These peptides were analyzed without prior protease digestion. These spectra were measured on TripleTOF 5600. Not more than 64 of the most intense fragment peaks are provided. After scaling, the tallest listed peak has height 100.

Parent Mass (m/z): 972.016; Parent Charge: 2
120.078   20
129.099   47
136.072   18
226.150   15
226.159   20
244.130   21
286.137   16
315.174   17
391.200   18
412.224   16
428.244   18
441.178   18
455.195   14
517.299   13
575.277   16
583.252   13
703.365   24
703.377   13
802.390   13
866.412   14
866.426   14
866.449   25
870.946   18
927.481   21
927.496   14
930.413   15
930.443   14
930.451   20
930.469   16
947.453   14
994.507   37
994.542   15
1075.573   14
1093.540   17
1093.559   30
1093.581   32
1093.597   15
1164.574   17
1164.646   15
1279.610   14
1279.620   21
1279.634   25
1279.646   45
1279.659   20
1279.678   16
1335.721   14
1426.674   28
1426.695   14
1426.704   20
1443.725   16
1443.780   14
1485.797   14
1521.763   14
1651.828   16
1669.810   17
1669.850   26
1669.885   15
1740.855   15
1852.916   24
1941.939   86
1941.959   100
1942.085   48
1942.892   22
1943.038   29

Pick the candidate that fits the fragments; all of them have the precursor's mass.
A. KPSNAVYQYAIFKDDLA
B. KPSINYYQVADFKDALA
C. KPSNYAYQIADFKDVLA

Which one? B, KPSINYYQVADFKDALA. b and y ions matched: 4 for A, 13 for B and 4 for C.

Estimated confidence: fairly confident
Matched peaks: b8 at 994.51, b9 at 1093.56, b11 at 1279.63, b7 at 866.45, b16^2 at 927.48, b12 at 1426.70, immonium F at 120.08, b2 at 226.16, b15^2 at 870.95, internal-NYY at 441.18, internal-INY at 391.20, b10 at 1164.57, b14 at 1669.81, b14-H2O at 1651.83, internal-PSINY at 575.28, internal-PSIN at 412.22, internal-VAD at 286.14, b15 at 1740.86, internal-YYQ at 455.20, b9-H2O at 1075.57, b6 at 703.38, y5 at 517.30